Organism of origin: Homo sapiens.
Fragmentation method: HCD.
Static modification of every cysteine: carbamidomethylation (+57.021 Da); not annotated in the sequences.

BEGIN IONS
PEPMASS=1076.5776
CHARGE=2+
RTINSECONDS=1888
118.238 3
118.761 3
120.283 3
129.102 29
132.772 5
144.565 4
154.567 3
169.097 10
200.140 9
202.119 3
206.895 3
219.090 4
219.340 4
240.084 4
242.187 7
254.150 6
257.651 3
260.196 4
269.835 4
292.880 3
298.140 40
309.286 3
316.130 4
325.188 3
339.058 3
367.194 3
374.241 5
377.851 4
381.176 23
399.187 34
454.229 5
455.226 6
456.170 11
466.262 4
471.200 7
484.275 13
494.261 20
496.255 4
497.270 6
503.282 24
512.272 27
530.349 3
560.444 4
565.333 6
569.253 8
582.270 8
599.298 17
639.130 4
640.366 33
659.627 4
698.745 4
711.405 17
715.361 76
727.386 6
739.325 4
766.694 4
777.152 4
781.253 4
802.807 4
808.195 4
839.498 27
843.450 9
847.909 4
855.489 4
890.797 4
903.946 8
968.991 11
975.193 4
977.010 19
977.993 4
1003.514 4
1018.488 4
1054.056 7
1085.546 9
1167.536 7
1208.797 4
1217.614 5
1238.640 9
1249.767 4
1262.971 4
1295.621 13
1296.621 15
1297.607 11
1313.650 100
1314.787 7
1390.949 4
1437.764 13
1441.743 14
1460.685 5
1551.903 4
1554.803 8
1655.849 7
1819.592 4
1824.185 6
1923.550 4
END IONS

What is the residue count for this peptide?
20 residues long.

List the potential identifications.
1. AKPAETLKPMGNAKPDENLK [99%]

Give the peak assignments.
y12+ (1313.65) | y6+ (715.36) | int PAE (298.14) | int PAET (399.19) | int PAETLK (640.37) | y1-H2O+ (129.10) | int PAETL (512.27) | b8+ (839.50) | y4+ (503.28) | y18++ (977.01) | b7+ (711.41) | int PMGNAK (599.30) | y12-NH3+ (1296.62) | y13+ (1441.74) | y12-H2O+ (1295.62) | b14+ (1437.76) | int PDEN (456.17) | int PA (169.10) | b2+ (200.14) | y7+ (843.45) | y10+ (1085.55) | b12+ (1238.64) | y14+ (1554.80) | int PDENL (569.25) | y2-H2O+ (242.19) | y15+ (1655.85) | int PMGNA (471.20) | b5+ (497.27) | y3+ (374.24) | b19++ (1003.51) | y2+ (260.20)

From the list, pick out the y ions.
y2, y3, y4, y6, y7, y10, y12, y13, y14, y15 and y18.

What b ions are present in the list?
b2, b5, b7, b8, b12, b14 and b19.

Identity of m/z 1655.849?
For m/z 1655.849, the assignment is y15+: the last 15 residues (TLKPMGNAKPDENLK), charge 1+.

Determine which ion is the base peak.
m/z 1313.650 represents y12+, namely the last 12 residues (PMGNAKPDENLK), charge 1+.